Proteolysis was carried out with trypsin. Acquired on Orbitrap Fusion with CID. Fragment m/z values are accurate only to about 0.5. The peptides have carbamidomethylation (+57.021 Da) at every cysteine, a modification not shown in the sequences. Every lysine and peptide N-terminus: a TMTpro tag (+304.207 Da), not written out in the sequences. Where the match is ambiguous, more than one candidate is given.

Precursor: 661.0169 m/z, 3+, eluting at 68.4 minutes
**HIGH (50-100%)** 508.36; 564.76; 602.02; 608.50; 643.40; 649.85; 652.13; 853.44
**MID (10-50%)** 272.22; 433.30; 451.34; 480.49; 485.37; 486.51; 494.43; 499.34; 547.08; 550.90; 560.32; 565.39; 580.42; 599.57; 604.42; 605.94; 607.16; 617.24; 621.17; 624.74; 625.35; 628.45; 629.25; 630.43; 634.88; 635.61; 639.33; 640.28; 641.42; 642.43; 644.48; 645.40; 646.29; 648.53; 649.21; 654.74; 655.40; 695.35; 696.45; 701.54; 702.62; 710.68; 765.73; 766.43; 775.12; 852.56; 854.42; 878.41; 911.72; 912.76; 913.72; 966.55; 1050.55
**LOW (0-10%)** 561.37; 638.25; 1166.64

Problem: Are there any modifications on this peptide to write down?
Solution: No modification to report.

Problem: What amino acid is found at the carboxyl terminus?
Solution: K, that is, lysine.

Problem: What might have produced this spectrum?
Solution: {"QPSCTHISADEK": 0.99}

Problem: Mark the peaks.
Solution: 508.36 b6^2, 608.50 b8^2, 853.44 y5, 564.76 b7^2, 701.54 b10^2, 766.43 y4, 634.88 b9-18^2, 451.34 y1, 580.42 y2, 499.34 b6-18^2, 854.42 y5 isotope, 695.35 y3, 966.55 y6, 878.41 b5, 775.12 y11^2, 696.45 y3 isotope, 433.30 b1, 617.24 b3

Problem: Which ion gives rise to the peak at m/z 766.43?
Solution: Peak m/z 766.43 -> y4: the last 4 residues (ADEK), charge 1+.

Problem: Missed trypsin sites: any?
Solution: None were missed.

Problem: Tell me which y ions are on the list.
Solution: y1, y2, y3, y4, y5, y6 and y11.

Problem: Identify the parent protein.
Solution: MAX gene-associated protein (MGA, Q8IWI9), residues 2379 to 2390.